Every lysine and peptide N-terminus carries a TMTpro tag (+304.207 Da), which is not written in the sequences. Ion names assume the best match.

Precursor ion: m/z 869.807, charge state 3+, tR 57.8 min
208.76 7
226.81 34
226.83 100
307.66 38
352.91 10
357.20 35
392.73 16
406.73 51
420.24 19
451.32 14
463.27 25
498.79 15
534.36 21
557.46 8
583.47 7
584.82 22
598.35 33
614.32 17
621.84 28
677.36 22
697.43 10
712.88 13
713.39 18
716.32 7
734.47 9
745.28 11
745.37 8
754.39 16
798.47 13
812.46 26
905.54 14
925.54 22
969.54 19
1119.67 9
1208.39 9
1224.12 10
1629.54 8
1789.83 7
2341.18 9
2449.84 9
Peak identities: 307.66: b3++ | 357.20: b4++ | 406.73: b5++ | 420.24: b1 | 451.32: y1 | 463.27: b6++ | 498.79: b7++ | 534.36: y2-CH4SO | 584.82: b9++ | 598.35: y2 | 614.32: b3 | 677.36: b11++ | 697.43: y3 | 712.88: b12++ | 713.39: b4 | 734.47: y4-CH4SO | 754.39: b13-H2O++ | 798.47: y4 | 812.46: b5 | 905.54: y6-CH4SO | 925.54: b6 | 969.54: y6 | 1119.67: y8-CH4SO
Best hit: N[Deamidated]GHVVIAGDGQATLGNTVM[Oxidation]K, probability 99%
Molecular formula: C99[13C]14H189N27[15N]4O36S
Calculated mass: 2606.3983 Da
Precursor neutral mass: 2606.399 Da

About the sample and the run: Digestion protease: trypsin. Spectrometer: Orbitrap Fusion Lumos.